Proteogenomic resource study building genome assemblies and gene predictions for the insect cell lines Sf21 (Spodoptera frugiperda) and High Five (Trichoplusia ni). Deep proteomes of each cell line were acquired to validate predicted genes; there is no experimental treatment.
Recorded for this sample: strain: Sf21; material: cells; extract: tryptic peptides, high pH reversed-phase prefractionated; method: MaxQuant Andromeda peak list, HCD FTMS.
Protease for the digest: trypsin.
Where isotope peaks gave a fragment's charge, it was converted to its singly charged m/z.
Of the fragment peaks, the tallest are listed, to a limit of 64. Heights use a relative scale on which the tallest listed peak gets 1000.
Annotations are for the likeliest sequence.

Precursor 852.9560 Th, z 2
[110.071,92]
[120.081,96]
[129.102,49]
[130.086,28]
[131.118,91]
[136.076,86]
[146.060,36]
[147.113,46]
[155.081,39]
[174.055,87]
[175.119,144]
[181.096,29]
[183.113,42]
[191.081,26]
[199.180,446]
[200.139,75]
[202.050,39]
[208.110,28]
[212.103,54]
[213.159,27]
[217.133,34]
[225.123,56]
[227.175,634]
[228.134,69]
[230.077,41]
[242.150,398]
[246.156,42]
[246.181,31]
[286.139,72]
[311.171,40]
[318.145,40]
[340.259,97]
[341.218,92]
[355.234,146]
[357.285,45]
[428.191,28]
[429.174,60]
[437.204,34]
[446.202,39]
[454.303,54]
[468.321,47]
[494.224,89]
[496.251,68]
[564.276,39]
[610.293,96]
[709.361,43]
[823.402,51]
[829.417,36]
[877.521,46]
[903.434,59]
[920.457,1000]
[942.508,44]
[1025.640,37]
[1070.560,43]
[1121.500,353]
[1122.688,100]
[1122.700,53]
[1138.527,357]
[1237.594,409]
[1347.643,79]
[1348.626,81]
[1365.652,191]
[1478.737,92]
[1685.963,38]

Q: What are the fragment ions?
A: 175.12 (y1), 246.16 (y2), 496.25 (y4), 610.29 (y5), 709.36 (y6), 823.40 (y7), 920.46 (y8), 1138.53 (y9), 1237.59 (y10), 1365.65 (y11), 1478.74 (y12), 227.18 (b2), 340.26 (b3), 468.32 (b4), 903.43 (y8-NH3), 1121.50 (y9-NH3), 1347.64 (y11-H2O), 1348.63 (y11-NH3), 199.18 (a2), 200.14 (QV-CO internal), 212.10 (PN internal), 228.13 (QV internal), 242.15 (LQ internal), 311.17 (PNV internal), 318.15 (VW(diox) internal), 341.22 (LQV internal), 355.23 (LLQ internal), 446.20 (QVW(diox) internal), 454.30 (LLQV internal), 136.08 (imm(Y))

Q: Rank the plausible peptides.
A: ILLQVW(diox)PNVNSYAR
Est. probability: 90%

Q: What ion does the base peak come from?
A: Identity of m/z 920.457: y8 - the last 8 residues (PNVNSYAR), charge 1+.

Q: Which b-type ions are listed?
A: b2, b3 and b4.

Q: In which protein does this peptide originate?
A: Extended synaptotagmin-1 isoform X1 (LOC118262409, A0A9R0EFH1, Spodoptera frugiperda), residues 117 to 130; the same sequence is also encoded elsewhere (other genes: 1).

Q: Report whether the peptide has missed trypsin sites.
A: Zero.